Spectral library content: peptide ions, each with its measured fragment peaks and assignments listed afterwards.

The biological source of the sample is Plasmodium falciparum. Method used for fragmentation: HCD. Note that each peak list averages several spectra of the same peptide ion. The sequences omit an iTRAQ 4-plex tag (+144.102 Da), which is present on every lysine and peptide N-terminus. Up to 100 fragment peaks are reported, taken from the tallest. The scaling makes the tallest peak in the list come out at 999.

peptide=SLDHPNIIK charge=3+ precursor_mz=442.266
291.215: 999 <y1>
460.254: 960 <b3>
404.300: 644 <y2>
110.072: 547 <immonium H>
212.103: 536 <internal-PN>
364.744: 421 <y5(2+)>
597.313: 336 <b4>
517.385: 267 <y3>
404.708: 255 <b6(2+)>
631.427: 244 <y4>
569.318: 202 <a4>
145.109: 200 <intact tag>
136.076: 194
325.188: 141 <internal-PNI>
167.082: 130
232.141: 124 <b1>
299.160: 121 <b4(2+)>
184.108: 120 <internal-PN-28>
280.167: 113
345.225: 103 <b2>
200.139: 93
393.250: 89
175.119: 82
390.711: 81
728.481: 78 <y5>
285.163: 66
447.253: 60
362.253: 53
382.198: 51
614.401: 47 <y4-17>
458.249: 43
414.285: 40
225.100: 39
579.302: 39 <b4-18>
527.369: 25
402.295: 24
366.177: 24 <internal-LDH>
347.687: 20 <b5(2+)>
299.190: 20
453.211: 19
How sure: almost certain

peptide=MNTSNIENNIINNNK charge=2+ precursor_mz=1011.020
291.208: 999 <y1>
145.105: 601 <intact tag>
110.069: 589
229.088: 383
136.072: 350
228.177: 328
405.250: 308 <y2>
692.304: 260 <b5>
633.333: 245 <y4>
175.115: 245
212.061: 237
184.067: 180
202.077: 180
158.052: 178
244.087: 167
127.084: 164
230.072: 157
191.077: 155
226.077: 153
746.418: 152 <y5>
519.292: 150 <y3>
228.129: 150
212.098: 136
163.083: 127
216.093: 124
226.113: 119
200.135: 119
473.221: 115 <b3-18>
388.224: 115 <y2-17>
402.238: 115
616.307: 111 <y4-17>
276.144: 108 <b1>
805.389: 107 <b6>
301.192: 102
198.083: 100
129.099: 97
390.185: 93 <b2>
674.292: 92 <b5-18>
163.114: 90
156.073: 87
320.117: 85
213.082: 84
309.076: 82
145.110: 82
185.051: 82
248.149: 80 <a1>
185.088: 77
172.068: 77
199.067: 76
326.103: 76
404.291: 76
297.149: 72
195.036: 72
240.092: 72
342.169: 70 <internal-NNI>
502.266: 70 <y3-17>
173.051: 69
259.086: 68
491.232: 68 <b3>
129.063: 68
259.146: 66
201.118: 66
578.262: 66 <b4>
343.129: 65 <internal-NNN>
241.076: 65
328.106: 64
181.057: 64
420.248: 63
167.077: 62
243.103: 62
560.252: 62 <b4-18>
157.057: 62
171.072: 62
267.103: 61
277.111: 61
550.260: 61
183.108: 60
227.097: 59
313.108: 58
197.124: 56
258.188: 56
760.444: 56
934.434: 56 <b7>
158.089: 56
252.104: 55
327.123: 55
195.072: 55
362.244: 55
327.087: 54
340.156: 53
340.119: 52
729.396: 52 <y5-17>
225.093: 52
199.103: 52
157.094: 51
167.041: 51
201.094: 51
390.276: 51
378.239: 51
214.114: 51
How sure: almost certain

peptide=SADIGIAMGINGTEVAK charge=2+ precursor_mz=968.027
418.206: 999 <b3>
588.311: 726 <b5>
291.215: 349 <y1>
531.290: 301 <b4>
772.433: 291 <b7>
362.252: 288 <y2>
701.393: 272 <b6>
748.432: 246 <y6>
524.247: 220
863.465: 209
461.320: 160 <y3>
637.331: 108
926.482: 106
145.108: 106 <intact tag>
673.401: 93 <y5-18>
960.498: 85 <b9>
1033.570: 80
590.364: 78 <y4>
127.086: 77
136.076: 73
110.071: 66
903.471: 64 <b8>
232.141: 61 <b1>
402.248: 60
496.252: 53
503.295: 52 <a4>
404.300: 51
197.128: 50
691.412: 44 <y5>
303.178: 44 <b2>
141.066: 42
587.312: 40
181.060: 38
960.016: 38
534.299: 38
346.222: 36
320.205: 35
130.065: 35
163.119: 34
570.299: 31 <b5-18>
845.447: 31 <y7-17>
183.113: 30
919.977: 30
388.269: 29
1216.653: 26 <y11-18>
400.196: 25 <b3-18>
129.102: 25
143.118: 24
201.124: 23
378.248: 23
141.102: 22
212.103: 21
How sure: almost certain